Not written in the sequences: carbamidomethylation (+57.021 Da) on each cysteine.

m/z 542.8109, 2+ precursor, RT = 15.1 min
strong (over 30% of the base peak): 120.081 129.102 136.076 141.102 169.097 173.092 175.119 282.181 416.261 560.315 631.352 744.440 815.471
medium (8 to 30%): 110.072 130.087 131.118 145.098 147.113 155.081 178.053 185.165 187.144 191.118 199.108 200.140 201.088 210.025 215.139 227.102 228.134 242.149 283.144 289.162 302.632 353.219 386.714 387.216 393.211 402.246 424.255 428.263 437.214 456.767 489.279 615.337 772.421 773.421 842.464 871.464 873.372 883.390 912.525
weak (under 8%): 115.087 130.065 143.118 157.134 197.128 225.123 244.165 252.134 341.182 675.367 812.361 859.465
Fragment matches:
ion	m/z
y7	631.352
y8	744.440
y6	560.315
internal PAL	282.181
y9	815.471
y1	175.119
b2	173.092
y10²⁺	456.767
y10	912.525
y5	489.279
a3	242.149
internal PALA	353.219
a2	145.098
b2-H2O	155.081
y3	289.162
y4	402.246
internal PALAA	424.255
internal LGG	228.134
b4	341.182
b3-H2O	252.134
Candidates:
#1 ATPALAASLGGR, 0.99
Mods: none; Molecular formula: C46H81N15O15; Calculated monoisotopic mass: 1083.6037 Da; Matched intensity: 42%; Protein: S-methyl-5-thioribose kinase (LOC100837535, I1J366); Location: 26-37; Species: Brachypodium distachyon; Precursor neutral mass: 1083.607 Da; Order not shown by the fragments: A1-T2

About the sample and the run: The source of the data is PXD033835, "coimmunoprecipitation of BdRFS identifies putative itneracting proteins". Organism(s): Brachypodium distachyon. Sample details: material: leaf; health: healthy; extract: co-immunoprecipitation eluate, in-gel trypsin digest. Enzymatic digestion was performed using trypsin. These are HCD spectra acquired on Q Exactive HF.